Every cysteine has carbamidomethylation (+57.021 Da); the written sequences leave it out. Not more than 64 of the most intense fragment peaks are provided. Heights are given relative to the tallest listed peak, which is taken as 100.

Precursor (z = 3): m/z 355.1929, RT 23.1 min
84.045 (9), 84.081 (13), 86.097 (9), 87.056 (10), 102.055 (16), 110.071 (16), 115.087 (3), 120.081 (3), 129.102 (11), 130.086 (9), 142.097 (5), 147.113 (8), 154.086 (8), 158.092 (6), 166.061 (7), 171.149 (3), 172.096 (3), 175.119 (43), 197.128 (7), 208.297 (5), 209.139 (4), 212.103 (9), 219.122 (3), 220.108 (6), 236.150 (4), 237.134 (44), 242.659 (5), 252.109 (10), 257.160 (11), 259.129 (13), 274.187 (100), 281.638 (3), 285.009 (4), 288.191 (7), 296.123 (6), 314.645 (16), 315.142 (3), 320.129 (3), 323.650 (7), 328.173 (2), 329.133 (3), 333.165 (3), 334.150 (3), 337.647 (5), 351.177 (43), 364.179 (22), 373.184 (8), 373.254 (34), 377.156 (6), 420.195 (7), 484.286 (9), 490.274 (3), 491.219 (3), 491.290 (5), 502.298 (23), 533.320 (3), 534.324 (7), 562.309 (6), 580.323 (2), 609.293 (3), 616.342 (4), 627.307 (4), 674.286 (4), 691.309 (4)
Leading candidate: VHNPNEVVR
Confidence in the match: 0.99
Theoretical neutral mass: 1062.5570 Da | Precursor error: -0.2 ppm | Share of listed intensity explained: 62% | Cleavages seen: 7 of 8 | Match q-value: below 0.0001 | Protein: CTP synthase (pyrG, A0A9R0P1N3) | Position in protein: 252-260
Fragment annotation: imm(E-18) = 84.045, imm(N) = 87.056, imm(E) = 102.055, imm(H) = 110.071, y1-17 = 158.092, y1 = 175.119, a2 = 209.139, internal NP = 212.103, b2-18 = 219.122, b2 = 237.134, internal HN = 252.109, y2-17 = 257.160, y2 = 274.187, b5^2+ = 281.638, b3-18 = 333.165, b3-17 = 334.150, b6-17^2+ = 337.647, b3 = 351.177, y3 = 373.254, y4-18 = 484.286, y4 = 502.298, y5 = 616.342, b6-17 = 674.286, b6 = 691.309

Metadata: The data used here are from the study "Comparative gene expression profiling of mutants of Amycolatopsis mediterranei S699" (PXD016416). Source species: Amycolatopsis mediterranei S699. Sample details: material: cells. Protease used: trypsin. The measurements were made on Q Exactive.